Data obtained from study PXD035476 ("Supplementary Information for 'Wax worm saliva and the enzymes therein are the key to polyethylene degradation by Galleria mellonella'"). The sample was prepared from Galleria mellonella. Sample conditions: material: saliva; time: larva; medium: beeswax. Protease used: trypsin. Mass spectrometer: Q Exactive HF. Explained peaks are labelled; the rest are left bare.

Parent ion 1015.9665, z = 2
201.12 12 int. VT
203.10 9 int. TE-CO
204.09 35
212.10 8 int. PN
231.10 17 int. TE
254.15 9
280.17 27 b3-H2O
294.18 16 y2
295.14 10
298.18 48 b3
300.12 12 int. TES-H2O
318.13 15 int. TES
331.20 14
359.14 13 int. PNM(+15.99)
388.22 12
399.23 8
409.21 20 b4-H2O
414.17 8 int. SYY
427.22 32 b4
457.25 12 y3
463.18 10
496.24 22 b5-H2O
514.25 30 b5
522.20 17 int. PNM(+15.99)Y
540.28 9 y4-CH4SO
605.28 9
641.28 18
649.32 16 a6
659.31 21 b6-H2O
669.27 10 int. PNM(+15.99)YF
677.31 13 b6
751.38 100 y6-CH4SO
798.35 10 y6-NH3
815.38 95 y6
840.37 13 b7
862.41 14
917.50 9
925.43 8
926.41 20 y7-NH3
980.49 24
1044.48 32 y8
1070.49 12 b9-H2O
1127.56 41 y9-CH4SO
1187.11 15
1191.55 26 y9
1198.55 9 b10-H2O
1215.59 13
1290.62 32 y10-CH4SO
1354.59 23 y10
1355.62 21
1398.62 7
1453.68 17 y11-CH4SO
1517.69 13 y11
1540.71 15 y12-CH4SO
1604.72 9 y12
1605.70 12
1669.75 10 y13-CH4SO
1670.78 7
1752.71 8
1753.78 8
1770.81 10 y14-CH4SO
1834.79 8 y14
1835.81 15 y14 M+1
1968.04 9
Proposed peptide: PVTESYYFTQPNM(+15.99)YFK
Probability correct: 99%
Calculated monoisotopic mass: 2029.9132 Da | Precursor mass error: +2.6 ppm | Explained intensity: 76% | Species: Galleria mellonella | Observed mass: 2029.918 Da